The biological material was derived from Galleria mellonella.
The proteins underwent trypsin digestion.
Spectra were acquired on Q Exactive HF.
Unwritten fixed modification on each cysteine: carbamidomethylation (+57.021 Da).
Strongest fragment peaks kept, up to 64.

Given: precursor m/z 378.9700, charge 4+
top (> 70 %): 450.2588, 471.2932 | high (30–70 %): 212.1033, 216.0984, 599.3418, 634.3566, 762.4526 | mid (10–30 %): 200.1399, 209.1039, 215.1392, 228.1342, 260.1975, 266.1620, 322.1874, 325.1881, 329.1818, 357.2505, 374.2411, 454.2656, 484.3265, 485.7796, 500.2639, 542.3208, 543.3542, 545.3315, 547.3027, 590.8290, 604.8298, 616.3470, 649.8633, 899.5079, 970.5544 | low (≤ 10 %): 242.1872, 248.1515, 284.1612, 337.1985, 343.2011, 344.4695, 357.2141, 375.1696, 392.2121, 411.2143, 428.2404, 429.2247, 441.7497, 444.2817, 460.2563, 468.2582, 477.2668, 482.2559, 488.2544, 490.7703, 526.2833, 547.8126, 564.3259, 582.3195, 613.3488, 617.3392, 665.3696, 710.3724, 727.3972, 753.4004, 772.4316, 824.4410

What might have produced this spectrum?
TITNLAHKYPNLK (99%)

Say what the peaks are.
int. NL-CO 200.1399
int. AH 209.1039
int. PN 212.1033
b2 215.1392
int. TN 216.0984
int. NL 228.1342
y2-H2O 242.1872
y2 260.1975
int. HK 266.1620
int. LAH 322.1874
int. PNL 325.1881
int. ITN 329.1818
int. AHK 337.1985
y3-NH3 357.2141
y3 374.2411
int. YPN 375.1696
int. HKY 429.2247
y7-NH3++ 441.7497
y7++ 450.2588
y4-NH3 454.2656
y4 471.2932
y8-NH3++ 477.2668
y8++ 485.7796
int. YPNL 488.2544
int. AHKY 500.2639
b5-NH3 526.2833
y9++ 542.3208
y10-NH3++ 590.8290
y10++ 599.3418
y5 634.3566
y11++ 649.8633
y6 762.4526
y7 899.5079
y8 970.5544

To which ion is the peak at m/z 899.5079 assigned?
The identity of the m/z 899.5079 peak is y7: the last 7 residues (HKYPNLK), charge 1+.

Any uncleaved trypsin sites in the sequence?
1 found, after K8.

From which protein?
Chitinase-like protein EN03 isoform X1 (LOC113519442, A0A6J1X3D8), residues 96 to 108 (other genes whose proteins hold it: 1).

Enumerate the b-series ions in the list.
b2.